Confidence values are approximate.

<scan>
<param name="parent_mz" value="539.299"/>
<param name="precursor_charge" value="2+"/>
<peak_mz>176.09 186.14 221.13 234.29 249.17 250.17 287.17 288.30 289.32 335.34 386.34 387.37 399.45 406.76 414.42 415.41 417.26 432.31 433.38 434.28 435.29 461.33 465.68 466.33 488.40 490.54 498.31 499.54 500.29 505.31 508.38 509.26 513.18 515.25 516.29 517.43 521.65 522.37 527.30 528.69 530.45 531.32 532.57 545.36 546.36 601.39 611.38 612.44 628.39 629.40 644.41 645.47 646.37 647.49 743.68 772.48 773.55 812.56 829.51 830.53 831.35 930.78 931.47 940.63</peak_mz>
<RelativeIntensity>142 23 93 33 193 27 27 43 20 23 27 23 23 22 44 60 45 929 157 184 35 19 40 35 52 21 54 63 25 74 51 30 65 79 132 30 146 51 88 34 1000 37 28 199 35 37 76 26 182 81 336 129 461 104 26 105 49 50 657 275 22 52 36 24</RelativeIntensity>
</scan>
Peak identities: {"y2 +SK": 234.29, "y3 +T": 335.34, "y4 +P": 432.31, "y5 +L": 545.36, "y6 +V": 644.41, "y7 +Q": 772.48, "y8 +G": 829.51, "b2 +FT": 249.17, "b4 +GQ": 434.28, "b6 +VL": 646.37, "b9 +PTS": 931.47, "y5-H2O": 527.30, "y8-NH3": 812.56, "b3-H2O": 288.30, "b4-NH3": 417.26, "b5-H2O": 515.25, "b5-NH3": 516.29, "b6-H2O": 628.39, "a2": 221.13, "a5": 505.31, "precursor-H2O^2": 530.45, "y4 M+1": 433.38, "b4 M+1": 435.29, "b5-NH3 M+1": 517.43, "y5 M+1": 546.36, "y6 M+1": 645.47, "b6 M+1": 647.49, "y7 M+1": 773.55, "y8 M+1": 830.53}
Peptide: FTGQVLPTSK (prob. 0.99)
Molecular formula: C49H80N12O15
Calculated monoisotopic mass: 1076.5866 Da
Backbone bonds with an ion: 8 of 9
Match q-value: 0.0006
Observed mass: 1076.583 Da

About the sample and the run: Species listed for the study: Bathymodiolus thermophilus and Bathymodiolus azoricus. The sample: material: gill tissue. Protein digestion was performed with trypsin. Fragment masses are of low resolution, good to about 0.5 m/z.